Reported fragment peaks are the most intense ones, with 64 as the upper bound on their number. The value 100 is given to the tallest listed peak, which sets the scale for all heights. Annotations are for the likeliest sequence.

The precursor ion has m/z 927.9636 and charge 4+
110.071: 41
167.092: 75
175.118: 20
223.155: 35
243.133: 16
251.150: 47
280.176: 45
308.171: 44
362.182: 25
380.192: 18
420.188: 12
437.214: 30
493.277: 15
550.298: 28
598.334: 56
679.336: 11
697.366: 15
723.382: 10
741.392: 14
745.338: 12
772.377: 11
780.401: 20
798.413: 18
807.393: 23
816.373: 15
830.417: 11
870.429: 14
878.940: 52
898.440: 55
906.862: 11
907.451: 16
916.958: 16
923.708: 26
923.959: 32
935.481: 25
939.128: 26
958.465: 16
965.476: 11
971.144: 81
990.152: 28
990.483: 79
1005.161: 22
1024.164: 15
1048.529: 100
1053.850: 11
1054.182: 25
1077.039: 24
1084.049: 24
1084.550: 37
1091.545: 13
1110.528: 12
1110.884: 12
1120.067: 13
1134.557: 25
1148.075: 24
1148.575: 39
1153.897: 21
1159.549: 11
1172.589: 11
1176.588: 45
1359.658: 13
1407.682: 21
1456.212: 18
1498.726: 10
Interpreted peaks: y1 +R (175.12), y4 +FYL (598.33), y8 (898.44), y10 +PD (1110.53), y15++ (830.42), y16++ +P (878.94), y17++ +L (935.48), y19++ +PE (1048.53), y20++ +A (1084.05), y22++ +GA (1148.08), y23++ +G (1176.59), y29++ (1407.68), y30++ +P (1456.21), y30+++ (971.14), y32+++ +FT (1053.85), y33+++ +I (1091.55), y34+++ +E (1134.56), b2 +H(cam)L (308.17), b3 +E (437.21), b4 +I (550.30), b5 +F (697.37), b6 +T (798.41), b13++ (679.34), b17++ (807.39), b31++ (1498.73), y16-NH3++ (870.43), b6-H2O (780.40), a1 (167.09), a2 (280.18), precursor-NH3++++ (923.71), int(LE) (243.13), immonium H (110.07), precursor-NH3++++ isotope (923.96), y32+++ isotope (1054.18), y20++ isotope (1084.55), y22++ isotope (1148.58)
First choice: H(cam)LEIFTPPGGGGHGGAAPELPPAQPRPDAGGDFYLR - outside chance; alternatively HLE(cam)IFTPPGGGGHGGAAPELPPAQPRPDAGGDFYLR - outside chance; alternatively (cam)-HLEIFTPPGGGGHGGAAPELPPAQPRPDAGGDFYLR - outside chance
Measured neutral mass: 3707.825 Da

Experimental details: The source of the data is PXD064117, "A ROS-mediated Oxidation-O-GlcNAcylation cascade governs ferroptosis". Species sampled: Homo sapiens. FOXK2 immunoprecipitates digested by S-Trap with trypsin/LysC; OGT gel bands in-gel trypsin digested, C8 ZipTip cleanup. nanoAcquity UPLC C18 nanoLC on Orbitrap Fusion Lumos; HCD-product-dependent EThcD for FOXK2, HCD for OGT. The sample: material: immunoprecipitated FOXK2 protein; extract: FOXK2 immunoprecipitation, S-Trap digest. Digestion of the proteins employed trypsin. Instrument used: Orbitrap Fusion Lumos. Fragmentation used: HCD.